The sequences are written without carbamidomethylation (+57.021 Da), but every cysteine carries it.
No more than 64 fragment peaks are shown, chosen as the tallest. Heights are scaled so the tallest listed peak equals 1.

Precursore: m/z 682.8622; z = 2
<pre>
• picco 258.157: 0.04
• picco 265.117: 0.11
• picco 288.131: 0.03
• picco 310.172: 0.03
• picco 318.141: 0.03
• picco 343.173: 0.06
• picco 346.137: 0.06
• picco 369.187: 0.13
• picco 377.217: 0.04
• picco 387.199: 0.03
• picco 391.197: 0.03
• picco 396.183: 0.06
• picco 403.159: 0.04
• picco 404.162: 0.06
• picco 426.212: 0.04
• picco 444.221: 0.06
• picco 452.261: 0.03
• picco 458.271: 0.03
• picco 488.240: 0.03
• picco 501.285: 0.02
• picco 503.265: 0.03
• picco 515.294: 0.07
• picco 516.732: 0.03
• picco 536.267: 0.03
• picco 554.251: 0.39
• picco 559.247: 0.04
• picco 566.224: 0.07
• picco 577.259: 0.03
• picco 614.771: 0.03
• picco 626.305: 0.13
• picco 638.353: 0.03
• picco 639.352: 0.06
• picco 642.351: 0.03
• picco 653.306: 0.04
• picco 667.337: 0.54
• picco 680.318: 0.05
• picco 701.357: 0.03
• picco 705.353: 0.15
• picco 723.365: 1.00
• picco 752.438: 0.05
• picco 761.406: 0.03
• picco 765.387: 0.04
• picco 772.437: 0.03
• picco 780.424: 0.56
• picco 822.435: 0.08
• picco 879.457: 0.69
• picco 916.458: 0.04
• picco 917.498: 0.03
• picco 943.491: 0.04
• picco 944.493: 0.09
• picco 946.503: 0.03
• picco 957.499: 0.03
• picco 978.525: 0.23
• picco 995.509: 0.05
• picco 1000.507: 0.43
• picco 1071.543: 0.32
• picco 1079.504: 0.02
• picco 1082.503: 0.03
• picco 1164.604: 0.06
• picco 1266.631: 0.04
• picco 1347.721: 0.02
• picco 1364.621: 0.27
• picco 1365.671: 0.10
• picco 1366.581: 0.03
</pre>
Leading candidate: VTWVGVPGATSYK
Probability correct: 0.99
Next best: none close
Modifications: none | Elemental formula: C64H97N15O18 | Calculated mass: 1363.7136 Da | Explained intensity: 38% | Bond coverage: 7 of 12 | Source protein: Collagen alpha-1(VII) chain (Col7a1, Q63870) | Protein positions: 795-807 | Organism: Mus musculus | Order taken from the database: V1-T2, G8-S11, Y12-K13
Peak assignments: 310.172 -> y2+, 343.173 -> internal WVG, 369.187 -> b3-H2O+, 387.199 -> b3+, 444.221 -> internal TWVG, 577.259 -> internal PGATSY, 626.305 -> y6+, 642.351 -> b6+, 705.353 -> y7-H2O+, 723.365 -> y7+, 822.435 -> y8+, 879.457 -> y9+, 978.525 -> y10+, 1164.604 -> y11+

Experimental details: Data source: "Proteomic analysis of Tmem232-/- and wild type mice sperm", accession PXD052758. The sample comes from Mus musculus. Sample details: material: sperm from caudal epididymis; time: 8 weeks old; multiplexed genotypes: Tmem232 knockout and wild type. Digestion of the proteins employed trypsin. The spectra were recorded on timsTOF Pro. Multiply charged fragments may be listed at their singly charged m/z, since the data were charge-deconvoluted.